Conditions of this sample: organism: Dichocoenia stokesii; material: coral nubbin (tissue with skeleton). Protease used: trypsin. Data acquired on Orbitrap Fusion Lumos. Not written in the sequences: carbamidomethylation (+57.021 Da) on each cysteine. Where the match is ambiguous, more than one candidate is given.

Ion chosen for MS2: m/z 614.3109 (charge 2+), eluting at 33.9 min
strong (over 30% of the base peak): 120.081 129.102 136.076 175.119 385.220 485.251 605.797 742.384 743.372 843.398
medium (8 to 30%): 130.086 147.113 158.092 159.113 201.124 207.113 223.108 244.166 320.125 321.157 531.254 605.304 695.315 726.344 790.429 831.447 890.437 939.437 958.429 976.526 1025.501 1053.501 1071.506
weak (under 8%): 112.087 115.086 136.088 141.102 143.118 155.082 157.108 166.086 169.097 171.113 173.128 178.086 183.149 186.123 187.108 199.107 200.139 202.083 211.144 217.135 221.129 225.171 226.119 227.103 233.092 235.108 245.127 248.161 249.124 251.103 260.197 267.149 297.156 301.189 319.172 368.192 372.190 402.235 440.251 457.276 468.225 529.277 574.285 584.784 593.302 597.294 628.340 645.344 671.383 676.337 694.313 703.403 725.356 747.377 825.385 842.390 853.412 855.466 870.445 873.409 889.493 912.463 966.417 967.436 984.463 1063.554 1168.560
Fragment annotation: imm(R-NH3) at 112.087; imm(F) at 120.081; imm(Y) at 136.076; y1-H2O at 157.108; y1-NH3 at 158.092; int SV-CO at 159.113; int SV-H2O at 169.097; y1 at 175.119; int SV at 187.108; y2-NH3 at 321.157; b3-NH3 at 368.192; b7²⁺ at 372.190; b3 at 385.220; y3-NH3 at 468.225; y3 at 485.251; b5 at 529.277; precursor-H2O²⁺ at 605.304; precursor-NH3²⁺ at 605.797; b6 at 628.340; b7-H2O at 725.356; b7-NH3 at 726.344; b7 at 743.372; y7-H2O at 825.385; y7 at 843.398; b8-NH3 at 873.409; b8 at 890.437; y8 at 958.429; a9 at 1025.501; b9 at 1053.501; y9 at 1071.506
Sequences that fit: {"RLDGSVDFYR": "99%"}
PTMs: none; Elemental formula: C54H82N16O17; Monoisotopic mass: 1226.6044 Da; Precursor mass error: +2.3 ppm; Explained intensity: 57%; Cleavages seen: 8 of 9; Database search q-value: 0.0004; Neutral mass: 1226.607 Da; Stretches of unproven order: G4-S5